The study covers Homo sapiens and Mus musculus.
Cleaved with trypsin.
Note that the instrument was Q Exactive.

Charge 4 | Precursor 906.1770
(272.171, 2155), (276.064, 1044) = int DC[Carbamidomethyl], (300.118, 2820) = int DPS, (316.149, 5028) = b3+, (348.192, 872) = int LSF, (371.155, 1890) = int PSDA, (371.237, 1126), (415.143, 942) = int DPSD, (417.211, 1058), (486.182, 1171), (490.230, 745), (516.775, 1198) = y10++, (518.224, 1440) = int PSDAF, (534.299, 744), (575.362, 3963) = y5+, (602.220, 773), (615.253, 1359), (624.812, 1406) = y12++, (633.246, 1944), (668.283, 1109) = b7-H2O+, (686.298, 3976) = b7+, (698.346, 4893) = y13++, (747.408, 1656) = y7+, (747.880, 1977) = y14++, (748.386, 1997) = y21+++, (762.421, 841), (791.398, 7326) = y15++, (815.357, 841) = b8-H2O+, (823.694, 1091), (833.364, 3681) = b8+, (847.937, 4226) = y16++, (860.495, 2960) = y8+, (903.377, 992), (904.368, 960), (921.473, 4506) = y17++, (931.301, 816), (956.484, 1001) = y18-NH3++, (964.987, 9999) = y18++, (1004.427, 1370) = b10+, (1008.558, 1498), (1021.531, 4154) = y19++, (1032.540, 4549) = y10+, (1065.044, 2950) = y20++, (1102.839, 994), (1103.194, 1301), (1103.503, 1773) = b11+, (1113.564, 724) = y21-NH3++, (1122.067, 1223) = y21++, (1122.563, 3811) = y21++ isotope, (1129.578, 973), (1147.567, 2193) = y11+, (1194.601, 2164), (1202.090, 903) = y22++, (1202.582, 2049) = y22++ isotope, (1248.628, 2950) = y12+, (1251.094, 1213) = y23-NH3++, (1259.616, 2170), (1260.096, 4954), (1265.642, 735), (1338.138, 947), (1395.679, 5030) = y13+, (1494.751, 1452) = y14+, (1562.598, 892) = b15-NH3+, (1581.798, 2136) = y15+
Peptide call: SLDPSDAFNGVDC[Carbamidomethyl]NSLSFLSVFTDGDLGDSGKRK with an M+1 precursor
ID confidence: 70%
Other possibilities: SLDPSDAFNGVDC[Carbamidomethyl]N[Deamidated]SLSFLSVFTDGDLGDSGKRK (prob. 15%)
The extra dalton could be deamidation or an isotope peak.
Measured neutral mass: 3620.679 Da (M+1 peak)